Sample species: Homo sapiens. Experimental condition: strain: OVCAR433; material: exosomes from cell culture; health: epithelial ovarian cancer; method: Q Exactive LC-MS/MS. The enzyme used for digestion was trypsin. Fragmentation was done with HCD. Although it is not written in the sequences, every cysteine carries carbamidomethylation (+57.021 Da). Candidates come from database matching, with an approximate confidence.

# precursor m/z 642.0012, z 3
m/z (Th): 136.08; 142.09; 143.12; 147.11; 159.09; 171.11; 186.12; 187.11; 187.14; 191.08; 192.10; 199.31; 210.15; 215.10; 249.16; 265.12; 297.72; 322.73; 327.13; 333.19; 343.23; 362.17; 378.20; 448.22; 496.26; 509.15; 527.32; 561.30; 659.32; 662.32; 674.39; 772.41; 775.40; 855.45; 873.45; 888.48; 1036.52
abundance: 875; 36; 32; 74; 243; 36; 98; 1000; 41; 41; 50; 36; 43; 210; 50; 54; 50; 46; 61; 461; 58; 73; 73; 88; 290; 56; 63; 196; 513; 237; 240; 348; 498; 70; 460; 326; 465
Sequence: DVFGKDLIYTLYYWK (99%)
Elemental formula: C96H134N18O24
Theoretical neutral mass: 1922.9818 Da
Error: -0.0 ppm
Matched intensity: 85%
Bond coverage: 11 of 14
Residues whose order the peaks leave open: D1-V2, G4-D6
Assigned peaks: 136.08 imm Y | 147.11 y1 | 159.09 imm W | 186.12 GK internal | 187.11 a2 | 215.10 b2 | 265.12 YT internal | 327.13 YY internal | 333.19 y2 | 362.17 b3 | 378.20 IYT internal | 496.26 y3 | 659.32 y4 | 662.32 b6 | 772.41 y5 | 775.40 b7 | 855.45 y13++ | 873.45 y6 | 888.48 b8 | 1036.52 y7